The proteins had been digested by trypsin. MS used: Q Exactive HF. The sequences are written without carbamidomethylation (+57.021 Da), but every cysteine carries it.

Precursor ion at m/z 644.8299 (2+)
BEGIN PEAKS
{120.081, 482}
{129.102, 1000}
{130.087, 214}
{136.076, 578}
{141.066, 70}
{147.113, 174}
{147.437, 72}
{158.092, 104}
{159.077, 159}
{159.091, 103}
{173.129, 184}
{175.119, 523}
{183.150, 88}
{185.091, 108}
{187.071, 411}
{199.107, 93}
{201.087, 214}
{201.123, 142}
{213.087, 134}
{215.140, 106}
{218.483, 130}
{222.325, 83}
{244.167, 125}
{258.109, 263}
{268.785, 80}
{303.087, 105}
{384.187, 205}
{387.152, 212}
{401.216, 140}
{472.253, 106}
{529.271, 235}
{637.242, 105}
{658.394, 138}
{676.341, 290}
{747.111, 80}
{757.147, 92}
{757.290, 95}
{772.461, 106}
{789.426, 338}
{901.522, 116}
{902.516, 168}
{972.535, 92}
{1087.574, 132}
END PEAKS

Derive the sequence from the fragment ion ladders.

The neutral mass of the precursor (m/z 644.8299, 2+) is 1287.645 Da.

y ions read from the C-terminal end; the starting point is water plus a proton (19.018):
y1 175.119: +156.101 = R
y3 401.216: +226.097 = a gap that may be E + P (this step gives no order)
y4 472.253: +71.037 = A
y5 529.271: +57.018 = G
y6 676.341: +147.070 = F
y7 789.426: +113.085 = L/I
y8 902.516: +113.090 = L/I
MH+ exceeds the last y ion by 386.14, corresponding to a gap (residues unknown)

The b ladder begins at 1.007 (a proton) and is read from the N-terminus:
b ion 187.071: +186.064 = a gap that may be W, or A + D, or E + G (this step gives no order)
b ion 258.109: +71.038 = A
b ion 387.152: +129.043 = E

These steps get as far as (186.064 Da)AELLFGA(226.097 Da)R, leaving the gaps open. L = Leu or Ile.

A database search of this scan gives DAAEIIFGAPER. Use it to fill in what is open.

186.064 = DA (calculated 186.064)
226.097 = PE (calculated 226.095)
Its calculated mass is 1287.646 Da, and the precursor gives 1287.645.

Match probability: 99%
Fragment assignments: 175.12 (y_1); 120.08 (F immonium); 187.07 (b_2); 789.43 (y_7); 676.34 (y_6); 258.11 (b_3); 529.27 (y_5); 201.09 (int. AE); 387.15 (b_4); 384.19 (y_3-NH3); 902.52 (y_8); 159.08 (a_2); 401.22 (y_3); 472.25 (y_4); 158.09 (y_1-NH3)